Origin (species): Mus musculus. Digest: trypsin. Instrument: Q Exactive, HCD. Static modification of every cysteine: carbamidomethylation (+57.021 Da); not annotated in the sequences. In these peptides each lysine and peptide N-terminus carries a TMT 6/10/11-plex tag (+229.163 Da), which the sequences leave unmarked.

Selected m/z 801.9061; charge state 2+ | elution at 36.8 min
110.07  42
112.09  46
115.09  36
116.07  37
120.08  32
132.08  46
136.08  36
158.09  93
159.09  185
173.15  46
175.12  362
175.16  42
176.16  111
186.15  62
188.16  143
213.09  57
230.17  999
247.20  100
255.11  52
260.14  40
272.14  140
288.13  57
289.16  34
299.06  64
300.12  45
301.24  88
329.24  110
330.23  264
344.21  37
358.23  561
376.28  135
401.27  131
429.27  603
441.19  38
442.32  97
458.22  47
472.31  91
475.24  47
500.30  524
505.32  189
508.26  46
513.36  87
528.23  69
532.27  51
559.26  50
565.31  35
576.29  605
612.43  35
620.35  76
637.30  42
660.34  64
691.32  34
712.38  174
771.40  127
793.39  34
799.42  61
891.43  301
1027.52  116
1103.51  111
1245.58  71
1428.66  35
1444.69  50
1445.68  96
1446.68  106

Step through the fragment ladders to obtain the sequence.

The precursor, m/z 801.9061 with charge state 2+, has neutral mass 1601.798 Da.

Reading from the C-terminal end, the y series starts at water plus a proton (19.018):
y1 175.12: +156.10 = R
y2 289.16: +114.04 = N
y3 475.24: +186.08 = W
y4 576.29: +101.05 = T
y5 691.32: +115.03 = D
y7 891.43: +200.11 = a gap (could be L/I + S, or T + V, in either order)
y9 1103.51: +212.08 = a gap (could be D + P, in either order)
y11 1245.58: +142.07 = tentatively A + A
MH+ - last y ion: 357.22 = Q with the terminal +229.16

b series, N-terminal end first, starting from the mass of a proton (1.007):
b1 358.23: +357.22 = Q with the terminal +229.16
b2 429.27: +71.04 = A
b3 500.30: +71.03 = A
b5 712.38: +212.08 = a gap (could be D + P, in either order)
b6 799.42: +87.04 = S
b8 1027.52: +228.10 = a gap (could be D + L/I, or E + V, or M + P, or N + N, in either order)

Across the two ladders, b 799.42 to the complement of y 691.32: 113.07 = L/I

Sequence with mass gaps: QAA[212.08 Da]SLDTWNR. L = Leu or Ile.

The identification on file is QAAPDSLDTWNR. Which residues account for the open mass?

212.08: PD, 212.080 by calculation
Its calculated mass is 1601.800 Da, and the precursor gives 1601.798.

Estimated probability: 99%
Assignments: 112.09 immonium R-NH3; 158.09 y1-NH3; 159.09 immonium W; 175.12 y1; 213.09 int. PD; 230.17 tag ion; 260.14 int. TW-CO; 272.14 y2-NH3; 288.13 int. TW; 289.16 y2; 300.12 int. PDS; 330.23 a1; 358.23 b1; 401.27 a2; 429.27 b2; 458.22 y3-NH3; 472.31 a3; 475.24 y3; 500.30 b3; 528.23 int. PDSLD; 559.26 y4-NH3; 576.29 y4; 691.32 y5; 712.38 b5; 793.39 precursor-NH3++; 799.42 b6; 891.43 y7; 1027.52 b8; 1103.51 y9; 1245.58 y11